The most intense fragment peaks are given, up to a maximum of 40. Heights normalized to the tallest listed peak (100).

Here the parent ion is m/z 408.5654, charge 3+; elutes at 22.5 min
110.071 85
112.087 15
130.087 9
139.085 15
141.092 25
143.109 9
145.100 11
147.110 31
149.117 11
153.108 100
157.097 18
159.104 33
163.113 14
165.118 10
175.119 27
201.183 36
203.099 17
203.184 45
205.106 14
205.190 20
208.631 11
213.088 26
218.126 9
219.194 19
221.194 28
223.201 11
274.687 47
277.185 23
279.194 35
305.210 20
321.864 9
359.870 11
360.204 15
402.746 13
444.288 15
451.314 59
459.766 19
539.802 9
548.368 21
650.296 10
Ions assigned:
y1	175.119
y5	650.296
b4++	402.746
b5++	459.766
b2-NH3++	279.194
imm(R-NH3)	112.087
Likeliest peptide: [iTRAQ8plex]-RLTENMR (90%)
Modified residues: an iTRAQ 8-plex tag on the N-terminus | Molecular formula: C43[13C]7H90N17[15N]O15S | Calculated mass: 1222.6759 Da | Share of listed intensity explained: 12% | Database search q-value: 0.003 | Neutral mass: 1222.674 Da | Order taken from the database: R1-L2, T3-E4

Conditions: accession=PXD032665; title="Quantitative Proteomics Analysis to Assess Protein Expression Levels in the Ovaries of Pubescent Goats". The analysed material came from Capra hircus. Recorded for this sample: strain: Anhui white goat; material: ovary; itraq mix: prepubertal and pubertal ovaries. Digest: trypsin. The mass spectrometer used for acquisition was Q Exactive HF.